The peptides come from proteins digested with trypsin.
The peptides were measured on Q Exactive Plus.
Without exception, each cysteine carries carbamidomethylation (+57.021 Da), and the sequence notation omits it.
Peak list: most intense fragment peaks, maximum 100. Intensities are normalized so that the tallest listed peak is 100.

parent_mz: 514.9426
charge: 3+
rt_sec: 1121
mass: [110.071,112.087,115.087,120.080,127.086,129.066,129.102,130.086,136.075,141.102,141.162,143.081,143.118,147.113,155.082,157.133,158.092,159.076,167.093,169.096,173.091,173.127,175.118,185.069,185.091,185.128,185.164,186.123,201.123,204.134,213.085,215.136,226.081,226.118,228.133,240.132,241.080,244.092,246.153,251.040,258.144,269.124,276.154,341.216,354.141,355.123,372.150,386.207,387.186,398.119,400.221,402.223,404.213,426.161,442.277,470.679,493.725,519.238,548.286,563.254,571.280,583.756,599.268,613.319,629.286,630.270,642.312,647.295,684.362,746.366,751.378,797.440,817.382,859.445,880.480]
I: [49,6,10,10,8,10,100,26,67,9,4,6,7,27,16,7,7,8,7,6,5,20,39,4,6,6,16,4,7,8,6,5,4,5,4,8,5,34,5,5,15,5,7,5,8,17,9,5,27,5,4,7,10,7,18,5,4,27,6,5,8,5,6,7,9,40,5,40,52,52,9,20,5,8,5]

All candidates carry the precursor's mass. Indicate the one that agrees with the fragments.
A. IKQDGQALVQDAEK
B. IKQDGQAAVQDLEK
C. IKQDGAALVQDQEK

(C)

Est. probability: 0.99
Fragment matches: 129.102 [y1-H2O] | 684.362 [b7] | 746.366 [y6] | 630.270 [y5-NH3] | 647.295 [y5] | 244.092 [internal-DGA] | 147.113 [y1] | 519.238 [y4] | 387.186 [y3-NH3] | 130.086 [y1-NH3] | 797.440 [b8] | 258.144 [y2-H2O] | 404.213 [y3] | 629.286 [y5-H2O] | 372.150 [internal-QDQ] | 859.445 [y7] | 613.319 [b6] | 276.154 [y2] | 341.216 [internal-LVQ] | 642.312 [y12-H2O 2+] | 386.207 [y3-H2O]